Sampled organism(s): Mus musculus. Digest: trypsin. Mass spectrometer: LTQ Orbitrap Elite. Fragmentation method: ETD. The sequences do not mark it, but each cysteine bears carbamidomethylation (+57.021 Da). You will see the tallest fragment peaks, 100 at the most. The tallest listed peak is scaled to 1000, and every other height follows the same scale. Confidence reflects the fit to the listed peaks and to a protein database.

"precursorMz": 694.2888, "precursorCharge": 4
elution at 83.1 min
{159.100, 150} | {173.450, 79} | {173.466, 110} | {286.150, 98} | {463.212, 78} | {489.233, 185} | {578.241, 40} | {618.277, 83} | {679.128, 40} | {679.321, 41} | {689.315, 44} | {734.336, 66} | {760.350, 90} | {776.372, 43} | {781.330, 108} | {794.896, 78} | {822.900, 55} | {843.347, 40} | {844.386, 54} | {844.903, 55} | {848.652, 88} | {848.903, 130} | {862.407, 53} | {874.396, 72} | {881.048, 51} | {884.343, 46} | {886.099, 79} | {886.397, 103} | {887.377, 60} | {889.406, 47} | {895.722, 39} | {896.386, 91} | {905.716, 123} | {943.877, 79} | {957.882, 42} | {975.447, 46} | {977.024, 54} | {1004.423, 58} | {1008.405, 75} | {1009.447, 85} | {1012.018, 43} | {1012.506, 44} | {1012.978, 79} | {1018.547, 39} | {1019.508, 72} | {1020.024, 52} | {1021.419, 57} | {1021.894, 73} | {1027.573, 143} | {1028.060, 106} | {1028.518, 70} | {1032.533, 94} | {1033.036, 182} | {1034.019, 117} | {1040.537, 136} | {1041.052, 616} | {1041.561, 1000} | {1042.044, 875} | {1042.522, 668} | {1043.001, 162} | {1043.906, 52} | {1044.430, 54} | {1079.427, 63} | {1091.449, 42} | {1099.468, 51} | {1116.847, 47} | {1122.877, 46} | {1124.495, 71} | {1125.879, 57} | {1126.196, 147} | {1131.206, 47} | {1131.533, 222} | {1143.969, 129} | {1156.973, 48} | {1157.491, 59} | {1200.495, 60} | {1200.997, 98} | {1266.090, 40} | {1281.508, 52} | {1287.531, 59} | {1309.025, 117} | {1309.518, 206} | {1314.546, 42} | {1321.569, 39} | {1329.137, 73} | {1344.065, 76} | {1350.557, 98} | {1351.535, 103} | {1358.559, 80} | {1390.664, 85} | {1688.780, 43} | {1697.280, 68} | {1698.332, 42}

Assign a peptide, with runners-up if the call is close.
* WVCDRQFDCEDRSDEAAELCGR | 99%

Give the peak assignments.
y7 776.372
z1 159.100
z4 489.233
z5 618.277
z6 689.315
z7 760.350
z8 889.406
z9 1004.423
z10 1091.449
z17^2 1021.419
z18^2 1099.468
z19^2 1156.973
c3 463.212
c4 578.241
c5 734.336
c6 862.407
c7 1009.447
c8 1124.495
c14^2 943.877
c15^2 1008.405
c16^2 1043.906
c17^2 1079.427
c18^2 1143.969
c19^2 1200.495
c21^2 1309.025
c19^2 iso1 1200.997
c21^2 iso1 1309.518